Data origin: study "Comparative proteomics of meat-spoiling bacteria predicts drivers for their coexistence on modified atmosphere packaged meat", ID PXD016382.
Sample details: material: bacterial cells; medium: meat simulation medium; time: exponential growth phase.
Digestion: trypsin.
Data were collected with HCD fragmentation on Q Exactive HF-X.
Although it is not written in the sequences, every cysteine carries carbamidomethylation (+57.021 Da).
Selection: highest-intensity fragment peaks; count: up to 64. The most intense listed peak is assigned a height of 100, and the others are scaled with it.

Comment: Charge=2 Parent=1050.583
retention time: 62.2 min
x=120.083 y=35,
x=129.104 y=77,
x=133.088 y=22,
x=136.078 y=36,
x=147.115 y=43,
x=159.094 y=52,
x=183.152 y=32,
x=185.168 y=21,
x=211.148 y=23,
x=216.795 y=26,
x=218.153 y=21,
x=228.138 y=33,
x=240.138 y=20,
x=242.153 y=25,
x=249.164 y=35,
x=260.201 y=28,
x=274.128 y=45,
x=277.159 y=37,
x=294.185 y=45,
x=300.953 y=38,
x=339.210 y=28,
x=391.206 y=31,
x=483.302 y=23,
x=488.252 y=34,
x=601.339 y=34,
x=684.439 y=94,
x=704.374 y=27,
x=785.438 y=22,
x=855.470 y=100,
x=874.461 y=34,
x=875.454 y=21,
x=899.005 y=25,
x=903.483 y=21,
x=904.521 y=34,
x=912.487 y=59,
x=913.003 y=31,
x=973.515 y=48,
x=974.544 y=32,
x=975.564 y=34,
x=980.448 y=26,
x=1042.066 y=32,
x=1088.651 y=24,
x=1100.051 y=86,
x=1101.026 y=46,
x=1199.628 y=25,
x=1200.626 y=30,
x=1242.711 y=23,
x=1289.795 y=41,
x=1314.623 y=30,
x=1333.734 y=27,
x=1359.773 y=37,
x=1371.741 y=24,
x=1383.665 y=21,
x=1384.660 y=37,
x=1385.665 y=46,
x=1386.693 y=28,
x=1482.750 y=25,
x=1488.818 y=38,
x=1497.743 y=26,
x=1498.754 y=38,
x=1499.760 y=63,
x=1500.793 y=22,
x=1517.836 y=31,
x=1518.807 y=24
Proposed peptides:
1. AGLEGALEN[+0.9840]GVLAGYPLVDIK: 85%
Theoretical neutral mass: 2099.1150 Da | Share of listed intensity explained: 22% | Bonds covered: 9 of 20 | Organism: Carnobacterium maltaromaticum | Observed mass: 2099.151 Da | Residues the ladder does not order: A1-L3, E4-L7, N9-V11, G14-Y15, P16-D19
Peak labels:
y1-H2O: 129.104
immonium Y: 136.078
y1: 147.115
b3: 242.153
y2: 260.201
y6: 684.439
y8: 904.521
y9: 975.564
precursor-NH3++: 1042.066
y10: 1088.651
y13: 1359.773
y14: 1488.818